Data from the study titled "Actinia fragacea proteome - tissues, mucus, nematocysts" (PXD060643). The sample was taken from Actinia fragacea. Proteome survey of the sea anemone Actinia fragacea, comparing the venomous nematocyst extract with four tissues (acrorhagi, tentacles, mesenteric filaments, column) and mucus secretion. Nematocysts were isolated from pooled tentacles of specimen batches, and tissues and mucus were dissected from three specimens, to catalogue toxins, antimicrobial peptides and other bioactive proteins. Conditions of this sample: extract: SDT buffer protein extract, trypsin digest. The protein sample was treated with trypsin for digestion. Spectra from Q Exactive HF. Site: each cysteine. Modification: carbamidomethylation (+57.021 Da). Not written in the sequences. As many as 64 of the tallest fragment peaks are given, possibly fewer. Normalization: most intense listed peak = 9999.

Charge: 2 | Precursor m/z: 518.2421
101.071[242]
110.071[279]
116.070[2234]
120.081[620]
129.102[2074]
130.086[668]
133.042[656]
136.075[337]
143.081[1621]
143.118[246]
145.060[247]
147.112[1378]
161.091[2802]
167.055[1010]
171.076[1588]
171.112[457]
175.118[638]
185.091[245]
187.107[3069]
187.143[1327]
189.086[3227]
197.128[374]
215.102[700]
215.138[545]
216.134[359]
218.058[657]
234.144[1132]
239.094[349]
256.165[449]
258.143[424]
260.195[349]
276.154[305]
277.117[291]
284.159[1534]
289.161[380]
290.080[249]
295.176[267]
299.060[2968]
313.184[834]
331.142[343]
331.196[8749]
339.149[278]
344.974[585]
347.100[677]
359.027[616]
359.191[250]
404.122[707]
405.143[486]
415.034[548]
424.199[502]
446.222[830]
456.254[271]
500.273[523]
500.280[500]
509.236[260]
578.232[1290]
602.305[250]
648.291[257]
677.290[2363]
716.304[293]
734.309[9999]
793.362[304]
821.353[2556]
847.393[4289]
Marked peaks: y1 = 147.112, y2 = 234.144, y3 = 331.196, y4 = 446.222, y6 = 677.290, y6++ = 339.149, y7 = 734.309, y8 = 847.393, y8++ = 424.199, b2 = 189.086, b4 = 359.191, y1-H2O = 129.102, y1-NH3 = 130.086, y2-H2O = 216.134, y3-H2O = 313.184, y7-H2O = 716.304, b2-H2O = 171.076, b3-H2O = 284.159, a2 = 161.091, precursor-H2O++ = 509.236, LG-CO internal = 143.118, LG internal = 171.112, PS internal = 185.091, TL-CO internal = 187.143, TL-H2O internal = 197.128, TL internal = 215.138, GC internal = 218.058, LGC internal = 331.142, CAD internal = 347.100, GCAD internal = 404.122, imm(C(cam)) = 133.042
First choice: STLGCADPSK
Match confidence: 99%
Close rivals: -
Calculated monoisotopic mass: 1034.4703 Da
Matched intensity: 66%
Bond coverage: 7 of 9
Source protein: Hemicentin-1-like (LOC116297261, A0A6P8I0R0)
Residues: 703-712
Precursor neutral mass: 1034.470 Da